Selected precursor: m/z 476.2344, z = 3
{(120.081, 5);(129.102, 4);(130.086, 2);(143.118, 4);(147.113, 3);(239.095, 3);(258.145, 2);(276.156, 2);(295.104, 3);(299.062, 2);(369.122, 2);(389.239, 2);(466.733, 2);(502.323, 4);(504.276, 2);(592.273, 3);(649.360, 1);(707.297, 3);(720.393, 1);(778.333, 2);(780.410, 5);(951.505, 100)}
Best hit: KSFNDDAM[Oxidation]LIEK (almost certain, 99%)
Molecular formula: C61H99N15O22S
Monoisotopic mass: 1425.6810 Da
Precursor error: +0.3 ppm
Intensity explained: 22%
Cleavages seen: 7 of 11
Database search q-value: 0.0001
Organism: Homo sapiens
Precursor neutral mass: 1425.681 Da
Stretches of unproven order: K1-D5
Interpreted peaks:
{(120.081, 5) (Imm-F);(129.102, 4) (y1-H2O);(130.086, 2) (y1-NH3);(143.118, 4) (n/a);(147.113, 3) (y1);(239.095, 3) (n/a);(258.145, 2) (y2-H2O);(276.156, 2) (y2);(295.104, 3) (n/a);(299.062, 2) (n/a);(369.122, 2) (n/a);(389.239, 2) (y3);(466.733, 2) (n/a);(502.323, 4) (y4);(504.276, 2) (n/a);(592.273, 3) (b5);(649.360, 1) (y5);(707.297, 3) (b6);(720.393, 1) (y6);(778.333, 2) (b7);(780.410, 5) (n/a);(951.505, 100) (n/a)}

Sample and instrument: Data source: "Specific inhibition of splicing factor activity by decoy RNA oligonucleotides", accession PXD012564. The sample was prepared from Homo sapiens. Sample conditions: strain: HEK293; material: nuclear extract; extract: biotinylated RNA oligonucleotide pull-down. Proteins were subjected to digestion with trypsin. Measurements were performed with Q Exactive as the instrument. Fragment m/z values are singly charged equivalents where a charge could be assigned, and as recorded otherwise.